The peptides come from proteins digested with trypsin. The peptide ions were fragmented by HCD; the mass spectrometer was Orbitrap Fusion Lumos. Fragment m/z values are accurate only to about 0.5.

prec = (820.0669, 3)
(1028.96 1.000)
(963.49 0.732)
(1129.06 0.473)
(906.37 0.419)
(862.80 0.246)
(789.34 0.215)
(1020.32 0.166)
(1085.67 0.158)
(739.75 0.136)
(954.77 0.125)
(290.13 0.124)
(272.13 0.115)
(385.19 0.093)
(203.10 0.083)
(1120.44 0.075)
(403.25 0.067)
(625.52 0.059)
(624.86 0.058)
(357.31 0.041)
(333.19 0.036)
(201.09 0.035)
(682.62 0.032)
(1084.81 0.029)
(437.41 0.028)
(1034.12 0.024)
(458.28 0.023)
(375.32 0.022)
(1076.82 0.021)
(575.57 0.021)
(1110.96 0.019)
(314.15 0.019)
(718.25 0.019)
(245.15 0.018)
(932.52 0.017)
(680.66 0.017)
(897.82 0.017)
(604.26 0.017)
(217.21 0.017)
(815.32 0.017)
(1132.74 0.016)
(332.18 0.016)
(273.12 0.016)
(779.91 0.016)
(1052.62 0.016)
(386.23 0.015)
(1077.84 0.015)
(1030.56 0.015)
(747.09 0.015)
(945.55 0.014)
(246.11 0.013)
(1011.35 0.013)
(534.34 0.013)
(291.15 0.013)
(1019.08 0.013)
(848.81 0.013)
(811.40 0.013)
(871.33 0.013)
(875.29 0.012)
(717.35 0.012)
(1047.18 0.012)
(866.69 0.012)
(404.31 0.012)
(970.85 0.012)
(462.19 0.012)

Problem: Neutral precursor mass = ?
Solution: 2457.179 Da; that is (m/z − 1.00728) times 3.

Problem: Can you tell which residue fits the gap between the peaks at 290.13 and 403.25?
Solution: Observed difference: 113.12. Matching residue: leucine or isoleucine (L/I). Residue mass: 113.08.

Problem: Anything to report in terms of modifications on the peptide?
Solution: No, none.

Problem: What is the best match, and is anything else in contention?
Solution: AMSIMNSFVNDVFERIAAEASR
P(correct): 99%

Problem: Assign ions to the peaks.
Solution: [(203.10, "b(2)"), (272.13, "b(3)-H2O"), (290.13, "b(3)"), (333.19, "y(3)"), (375.32, "a(4)"), (385.19, "b(4)-H2O"), (386.23, "b(4)-H2O isotope"), (403.25, "b(4)"), (404.31, "b(4) isotope"), (437.41, "y(8)++"), (624.86, "y(11)++"), (682.62, "y(12)++"), (739.75, "y(13)++"), (789.34, "y(14)++"), (862.80, "y(15)++ or b(15)-H2O++"), (906.37, "y(16)++"), (954.77, "b(17)-H2O++ or y(17)-NH3++"), (1020.32, "y(18)-NH3++"), (1028.96, "y(18)++"), (1129.06, "y(20)++")]

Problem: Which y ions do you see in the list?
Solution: y3, y8, y11, y12, y13, y14, y16, y18 and y20.

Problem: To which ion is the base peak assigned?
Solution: At m/z 1028.96: y(18)++, corresponding to the last 18 residues (MNSFVNDVFERIAAEASR), charge 2+.

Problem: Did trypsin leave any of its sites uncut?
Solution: 1 in total, after R15.

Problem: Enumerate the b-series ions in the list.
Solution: b2, b3 and b4.